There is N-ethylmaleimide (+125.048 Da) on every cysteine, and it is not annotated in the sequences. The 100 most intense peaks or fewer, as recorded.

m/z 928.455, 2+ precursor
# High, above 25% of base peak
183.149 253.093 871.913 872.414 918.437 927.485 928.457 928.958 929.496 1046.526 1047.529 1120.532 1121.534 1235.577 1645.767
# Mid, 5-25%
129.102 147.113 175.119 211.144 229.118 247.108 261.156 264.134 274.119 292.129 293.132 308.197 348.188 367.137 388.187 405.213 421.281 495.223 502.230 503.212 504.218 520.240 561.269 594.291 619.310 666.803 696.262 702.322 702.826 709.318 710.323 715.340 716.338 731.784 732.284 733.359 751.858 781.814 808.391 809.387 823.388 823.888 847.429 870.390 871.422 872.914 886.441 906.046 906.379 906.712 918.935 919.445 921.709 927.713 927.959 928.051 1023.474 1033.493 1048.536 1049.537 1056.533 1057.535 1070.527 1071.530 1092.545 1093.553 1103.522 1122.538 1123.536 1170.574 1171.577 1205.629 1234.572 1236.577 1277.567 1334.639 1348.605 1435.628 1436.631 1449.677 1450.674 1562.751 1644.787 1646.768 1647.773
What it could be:
1. LPPISADEADSAGISGAQ(deam)R: high, 90%
Modifications: deamidation on Q18
Molecular formula: C77H126N22O31
Calculated monoisotopic mass: 1854.8959 Da
Matched intensity: 33%
Residues whose order the peaks leave open: D7-E8, A9-D10, S11-Q18
Fragment annotation: 871.913 is y18^2+, 872.414 is y18^2+ isotope, 928.457 is p^2+, 1645.767 is y17, 928.958 is p^2+ isotope, 183.149 is a2, 872.914 is y18^2+ 2nd isotope, 211.144 is b2, 1646.768 is y17 isotope, 1435.628 is y15, 502.230 is y5-17, 709.318 is y15-18^2+, 308.197 is b3, 1436.631 is y15 isotope, 175.119 is y1, 823.388 is y17^2+, 847.429 is y9, 1348.605 is y14, 1277.567 is y13, 1647.773 is y17 2nd isotope, 421.281 is b4, 823.888 is y17^2+ isotope, 1033.493 is y11

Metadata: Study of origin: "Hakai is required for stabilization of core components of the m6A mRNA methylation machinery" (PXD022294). This one is from Drosophila melanogaster. Sample conditions: strain: S2R+; material: cells; genotype: control knockdown (lacZ dsRNA). Cleavage enzyme: trypsin. Acquired on Q Exactive Plus with HCD.